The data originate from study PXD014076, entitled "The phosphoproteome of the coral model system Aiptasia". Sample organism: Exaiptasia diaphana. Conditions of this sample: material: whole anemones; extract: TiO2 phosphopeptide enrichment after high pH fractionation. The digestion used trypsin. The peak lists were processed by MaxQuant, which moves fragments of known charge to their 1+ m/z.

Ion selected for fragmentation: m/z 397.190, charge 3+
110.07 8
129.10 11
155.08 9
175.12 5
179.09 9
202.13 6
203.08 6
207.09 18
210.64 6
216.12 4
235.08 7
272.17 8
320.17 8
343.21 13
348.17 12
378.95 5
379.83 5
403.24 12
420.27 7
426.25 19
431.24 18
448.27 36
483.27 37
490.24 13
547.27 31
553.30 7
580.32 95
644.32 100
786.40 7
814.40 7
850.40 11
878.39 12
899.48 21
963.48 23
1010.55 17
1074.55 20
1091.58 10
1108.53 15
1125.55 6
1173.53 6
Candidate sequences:
1. KLS(+79.97)HPGM(+15.99)APR	99%
Molecular formula: C47H81N16O16PS | Monoisotopic mass: 1188.5475 Da | Protein: Protein kinase C (A0A913WPP8) | Position in protein: 250-259 | Species: Exaiptasia diaphana | Order not fixed by the main ion series: K1-H4
Peaks accounted for:
ion	m/z
y6	644.32
y6-CH4SO	580.32
y5-CH4SO	483.27
b4-H3PO4	448.27
y5	547.27
y9-H3PO4	963.48
y4-CH4SO	426.25
y3	343.21
y4	490.24
y8-H3PO4	850.40
y2	272.17
immonium H	110.07
y1	175.12